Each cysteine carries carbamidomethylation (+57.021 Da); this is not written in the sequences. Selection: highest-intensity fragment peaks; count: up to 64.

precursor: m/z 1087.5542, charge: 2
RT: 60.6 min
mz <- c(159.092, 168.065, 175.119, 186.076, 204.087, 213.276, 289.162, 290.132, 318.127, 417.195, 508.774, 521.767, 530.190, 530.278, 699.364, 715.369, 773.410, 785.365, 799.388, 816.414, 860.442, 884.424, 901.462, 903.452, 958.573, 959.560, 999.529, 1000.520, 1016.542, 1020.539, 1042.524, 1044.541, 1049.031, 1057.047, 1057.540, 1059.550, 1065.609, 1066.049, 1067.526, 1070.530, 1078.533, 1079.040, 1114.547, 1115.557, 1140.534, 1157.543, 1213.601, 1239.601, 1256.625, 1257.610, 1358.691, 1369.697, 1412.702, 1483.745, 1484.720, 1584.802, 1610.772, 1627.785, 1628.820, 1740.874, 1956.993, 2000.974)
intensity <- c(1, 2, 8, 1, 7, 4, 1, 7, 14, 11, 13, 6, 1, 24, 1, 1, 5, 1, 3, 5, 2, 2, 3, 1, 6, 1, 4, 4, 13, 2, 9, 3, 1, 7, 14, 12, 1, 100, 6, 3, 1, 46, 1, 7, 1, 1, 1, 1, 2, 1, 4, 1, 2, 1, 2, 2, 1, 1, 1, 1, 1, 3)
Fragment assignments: 159.092 is immonium W | 175.119 is y1 | 289.162 is y2 | 290.132 is a2 | 318.127 is b2 | 417.195 is b3 | 530.278 is b4 | 715.369 is y12 2+ | 785.365 is b7-NH3 | 799.388 is y6-NH3 | 816.414 is y6 | 884.424 is b8-NH3 | 901.462 is b8 | 1000.520 is b9 | 1042.524 is y8-NH3 | 1059.550 is y8 | 1079.040 is p-NH3 2+ | 1115.557 is b10 | 1157.543 is y9-NH3 | 1256.625 is y10-NH3 | 1358.691 is b12 | 1412.702 is y12-NH3 | 1627.785 is y14-NH3 | 1740.874 is y15-NH3
Possible identities:
  MWVLTNGVVDSRPCVK[Carbamyl]NR [90%]
Formula: C92H152N30O27S2
Calculated monoisotopic mass: 2173.0885 Da
Mass error: +2.5 ppm
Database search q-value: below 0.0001
Taxon: Dreissena polymorpha
Residues the ladder does not order: M1-W2, T5-N6, G7-V8, S11-R12, P13-K16

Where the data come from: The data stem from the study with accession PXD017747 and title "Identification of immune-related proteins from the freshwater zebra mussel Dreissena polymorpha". Material from Dreissena polymorpha was analysed. The sample was digested using trypsin. Run on Q Exactive HF.